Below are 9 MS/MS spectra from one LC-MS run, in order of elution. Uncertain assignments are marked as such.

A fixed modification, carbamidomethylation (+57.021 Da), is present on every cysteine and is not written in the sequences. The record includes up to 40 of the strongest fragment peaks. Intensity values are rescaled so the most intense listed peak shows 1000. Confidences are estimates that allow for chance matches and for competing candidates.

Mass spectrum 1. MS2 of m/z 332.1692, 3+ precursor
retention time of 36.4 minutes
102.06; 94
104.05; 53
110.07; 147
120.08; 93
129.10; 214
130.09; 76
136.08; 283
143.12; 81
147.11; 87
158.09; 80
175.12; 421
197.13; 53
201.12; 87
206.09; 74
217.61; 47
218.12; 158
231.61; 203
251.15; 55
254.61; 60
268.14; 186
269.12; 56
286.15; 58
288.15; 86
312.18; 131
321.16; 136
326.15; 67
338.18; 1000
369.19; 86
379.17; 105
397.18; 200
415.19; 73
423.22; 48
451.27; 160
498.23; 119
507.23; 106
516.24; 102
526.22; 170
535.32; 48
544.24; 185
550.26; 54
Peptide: EREELYR (confidence 98%)
Molecular formula: C42H67N13O15 | Residues the ladder does not order: E1-R2
Marked peaks:
338.18	y2
175.12	y1
136.08	imm. Y
397.18	b3-H2O
268.14	b2-H2O
544.24	b4
526.22	b4-H2O
451.27	y3
321.16	y2-NH3
516.24	a4
102.06	a1
158.09	y1-NH3
415.19	b3
286.15	b2
269.12	b2-NH3

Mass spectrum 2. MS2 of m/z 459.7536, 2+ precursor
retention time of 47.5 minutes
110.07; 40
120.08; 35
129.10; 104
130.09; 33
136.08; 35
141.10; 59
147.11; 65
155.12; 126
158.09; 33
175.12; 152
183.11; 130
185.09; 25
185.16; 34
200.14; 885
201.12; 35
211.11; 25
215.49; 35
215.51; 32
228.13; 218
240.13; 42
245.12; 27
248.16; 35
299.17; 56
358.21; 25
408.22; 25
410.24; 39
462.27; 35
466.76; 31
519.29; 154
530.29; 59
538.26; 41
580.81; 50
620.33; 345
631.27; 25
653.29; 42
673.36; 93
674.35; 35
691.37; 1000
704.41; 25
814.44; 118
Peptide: NIATGSLSR (confidence 99%)
Molecular formula: C37H67N13O14 | Residues the ladder does not order: N1-I2, S6-S8
Marked peaks:
691.37	y7
200.14	a2
620.33	y6
228.13	b2
519.29	y5
175.12	y1
183.11	int SL-H2O
673.36	y7-H2O
299.17	b3
462.27	y4
201.12	int SL
158.09	y1-NH3
245.12	y2-NH3
358.21	y3-NH3
211.11	b2-NH3

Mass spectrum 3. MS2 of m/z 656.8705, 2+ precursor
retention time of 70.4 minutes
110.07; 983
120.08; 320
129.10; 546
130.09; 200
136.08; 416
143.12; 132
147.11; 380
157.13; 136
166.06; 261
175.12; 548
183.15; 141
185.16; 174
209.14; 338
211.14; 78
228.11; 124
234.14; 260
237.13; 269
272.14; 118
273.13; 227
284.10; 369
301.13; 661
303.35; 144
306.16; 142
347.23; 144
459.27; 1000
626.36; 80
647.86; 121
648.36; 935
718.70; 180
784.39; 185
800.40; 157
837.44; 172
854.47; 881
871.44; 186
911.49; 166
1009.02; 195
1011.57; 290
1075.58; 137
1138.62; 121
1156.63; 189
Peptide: RIINEIDGINR (confidence 98%)
Molecular formula: C55H97N19O18 | Residues the ladder does not order: I2-E5, I6-D7, I9-N10
Marked peaks:
459.27	y4
648.36	p-NH3^2
854.47	b7
175.12	y1
1156.63	y10
837.44	b7-NH3
911.49	b8
1138.62	b10
647.86	p-H2O^2
272.14	y2-NH3
626.36	b5

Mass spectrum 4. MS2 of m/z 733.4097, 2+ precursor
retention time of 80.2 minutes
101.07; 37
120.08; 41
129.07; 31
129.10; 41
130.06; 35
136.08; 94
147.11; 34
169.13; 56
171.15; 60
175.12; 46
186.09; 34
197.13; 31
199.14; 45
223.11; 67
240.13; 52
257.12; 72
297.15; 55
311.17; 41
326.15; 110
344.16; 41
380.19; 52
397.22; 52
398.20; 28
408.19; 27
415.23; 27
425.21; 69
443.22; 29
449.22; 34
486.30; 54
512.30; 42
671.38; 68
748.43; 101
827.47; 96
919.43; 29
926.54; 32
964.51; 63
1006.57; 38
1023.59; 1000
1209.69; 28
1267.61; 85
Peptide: AGQSVPVGVGQPTLR (confidence 99%)
Molecular formula: C63H108N20O20 | Residues the ladder does not order: A1-G2, G8-V9, G10-Q11, P12-L14
Marked peaks:
1023.59	y10
326.15	b4-H2O
827.47	y8
257.12	b3
425.21	b5-H2O
671.38	y6
169.13	int VP-CO
486.30	y4
175.12	y1
512.30	y10^2
344.16	b4
1006.57	y10-NH3
101.07	a2
186.09	int GQ
926.54	y9
129.07	b2
197.13	int VP
443.22	b5
1209.69	y12
415.23	a5

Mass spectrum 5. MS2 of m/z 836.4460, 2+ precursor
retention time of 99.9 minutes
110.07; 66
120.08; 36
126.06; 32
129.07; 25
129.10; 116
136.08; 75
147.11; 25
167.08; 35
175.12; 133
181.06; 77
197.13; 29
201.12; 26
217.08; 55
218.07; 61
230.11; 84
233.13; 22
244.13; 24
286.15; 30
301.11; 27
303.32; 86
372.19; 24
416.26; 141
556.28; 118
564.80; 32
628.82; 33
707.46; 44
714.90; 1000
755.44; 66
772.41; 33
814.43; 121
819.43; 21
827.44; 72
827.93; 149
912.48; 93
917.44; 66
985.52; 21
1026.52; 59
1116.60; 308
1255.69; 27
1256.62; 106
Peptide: AGDGVRPYTPLELAGR (confidence 90%)
Molecular formula: C73H118N22O23 | Residues the ladder does not order: A1-G2, V5-R6, P7-T9, P10-E12, L13-G15
Marked peaks:
714.90	y13^2
1116.60	y10
827.93	p-NH3^2
416.26	y4
175.12	y1
556.28	b6
1256.62	b12
136.08	imm. Y
827.44	p-H2O^2
917.44	b9
755.44	y7
628.82	b12^2
772.41	y14^2
286.15	y3-NH3
1255.69	y11-NH3
301.11	b4
129.07	b2

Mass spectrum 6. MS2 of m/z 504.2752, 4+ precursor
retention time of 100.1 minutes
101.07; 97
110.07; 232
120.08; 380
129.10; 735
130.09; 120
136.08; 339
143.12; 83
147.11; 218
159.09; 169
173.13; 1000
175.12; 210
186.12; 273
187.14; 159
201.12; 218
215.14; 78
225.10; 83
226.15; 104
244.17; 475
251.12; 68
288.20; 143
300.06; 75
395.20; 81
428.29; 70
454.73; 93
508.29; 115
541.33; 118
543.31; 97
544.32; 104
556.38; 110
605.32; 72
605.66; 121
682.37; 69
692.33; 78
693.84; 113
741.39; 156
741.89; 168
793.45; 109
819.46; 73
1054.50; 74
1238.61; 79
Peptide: TVFGKPNTNVHYIDLAPK (confidence 90%)
Molecular formula: C93H144N24O26 | Residues the ladder does not order: T1-V2, F3-K5, P6-H11, Y12-I13, L15-A16
Marked peaks:
173.13	a2
129.10	y1-H2O
244.17	y2
120.08	imm. F
136.08	imm. Y
186.12	int GK
110.07	imm. H
147.11	y1
201.12	b2
741.89	y13^2 13C
741.39	y13^2
605.66	y16^3 13C
130.09	y1-NH3
226.15	y2-H2O
543.31	y5
819.46	y7
605.32	y16^3
428.29	y4

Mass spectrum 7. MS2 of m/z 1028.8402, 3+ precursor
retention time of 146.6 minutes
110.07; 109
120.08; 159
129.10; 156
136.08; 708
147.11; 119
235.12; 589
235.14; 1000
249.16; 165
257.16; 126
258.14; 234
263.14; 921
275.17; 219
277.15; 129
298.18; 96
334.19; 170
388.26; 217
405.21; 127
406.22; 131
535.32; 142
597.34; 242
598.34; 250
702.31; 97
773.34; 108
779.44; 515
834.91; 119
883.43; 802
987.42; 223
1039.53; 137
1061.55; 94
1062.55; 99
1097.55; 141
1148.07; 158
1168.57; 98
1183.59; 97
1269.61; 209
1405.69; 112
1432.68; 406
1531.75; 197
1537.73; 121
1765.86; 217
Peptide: VYLDNNATTIVDPHVYDEMEPFFVKK (confidence 90%)
Molecular formula: C142H210N32O43S | Residues the ladder does not order: V1-Y2, L3-N6, T9-D12, D17-K25
Marked peaks:
235.14	a2
263.14	b2
883.43	y14^2
136.08	imm. Y
235.12	int PH
1432.68	y11
1765.86	y14
1269.61	y10
1531.75	y12
334.19	int PHV
249.16	int YL-CO
120.08	imm. F
1148.07	y19^2
129.10	y1-H2O
1097.55	y18^2
277.15	int YL
147.11	y1
834.91	y13^2
110.07	imm. H
773.34	b7-NH3
1183.59	y20^2
702.31	b6-NH3

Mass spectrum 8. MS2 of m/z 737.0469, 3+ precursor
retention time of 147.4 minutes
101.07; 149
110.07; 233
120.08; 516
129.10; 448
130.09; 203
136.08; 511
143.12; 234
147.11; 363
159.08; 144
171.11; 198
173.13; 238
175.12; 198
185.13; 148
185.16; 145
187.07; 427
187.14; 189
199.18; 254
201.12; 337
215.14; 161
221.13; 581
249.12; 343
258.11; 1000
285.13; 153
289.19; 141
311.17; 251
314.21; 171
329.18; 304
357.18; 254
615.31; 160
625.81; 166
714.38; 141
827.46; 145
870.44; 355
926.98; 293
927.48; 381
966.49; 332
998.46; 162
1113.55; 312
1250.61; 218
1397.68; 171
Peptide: ADAVLAASIFHFAEYSLGQAK (confidence 45%); or ADAVLAASIFHFAEYSIGQAK (confidence 45%)
These differ only by I and L, which have the same mass.
Marked peaks for the first candidate:
258.11	b3
120.08	imm. F
136.08	imm. Y
129.10	y1-H2O
187.07	b2
927.48	y17^2 13C
147.11	y1
870.44	y16^2
201.12	y2-NH3
966.49	y9
1113.55	y10
329.18	y3-NH3
926.98	y17^2
357.18	b4
143.12	int AV-CO
110.07	imm. H
1250.61	y11
130.09	y1-NH3
171.11	int AV
1397.68	y12
625.81	y11^2
285.13	int FH
101.07	imm. Q
185.13	int LA
159.08	a2

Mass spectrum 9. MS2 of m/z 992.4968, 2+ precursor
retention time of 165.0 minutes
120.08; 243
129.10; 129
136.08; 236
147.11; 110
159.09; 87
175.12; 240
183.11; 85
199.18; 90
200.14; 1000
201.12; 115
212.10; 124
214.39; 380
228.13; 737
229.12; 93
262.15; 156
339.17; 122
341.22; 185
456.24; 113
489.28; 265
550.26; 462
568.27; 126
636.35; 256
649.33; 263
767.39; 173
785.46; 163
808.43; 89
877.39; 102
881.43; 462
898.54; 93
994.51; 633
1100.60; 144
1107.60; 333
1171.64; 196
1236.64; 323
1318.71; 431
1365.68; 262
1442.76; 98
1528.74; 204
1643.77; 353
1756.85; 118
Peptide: NIIDYEEILNMFGGISR (confidence 99%)
Molecular formula: C88H138N22O28S | Residues the ladder does not order: N1-I2, G13-I15
Marked peaks:
200.14	a2
228.13	b2
994.51	y9
881.43	y8
1643.77	y14
1107.60	y10
1236.64	y11
489.28	y5
1365.68	y12
636.35	y6
120.08	imm. F
175.12	y1
136.08	imm. Y
1528.74	y13
341.22	b3
767.39	y7
262.15	y2
1756.85	y15
201.12	int IS
456.24	b4
877.39	b7
229.12	int ID
183.11	int IS-H2O

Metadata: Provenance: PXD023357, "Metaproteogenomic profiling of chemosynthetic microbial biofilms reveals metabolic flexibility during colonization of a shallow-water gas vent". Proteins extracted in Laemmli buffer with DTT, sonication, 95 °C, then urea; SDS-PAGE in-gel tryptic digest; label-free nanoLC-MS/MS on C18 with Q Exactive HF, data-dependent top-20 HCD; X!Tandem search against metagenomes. Conditions of this sample: organism: microbial mat metagenome (Epsilon- and Gammaproteobacteria); material: filamentous microbial biofilm; setting: shallow-water marine gas vent, about 3 m depth; extract: total protein, Laemmli buffer and urea, in-gel trypsin digest; method: label-free nanoLC-MS/MS, C18, Q Exactive HF, data-dependent acquisition. For digestion, trypsin was used.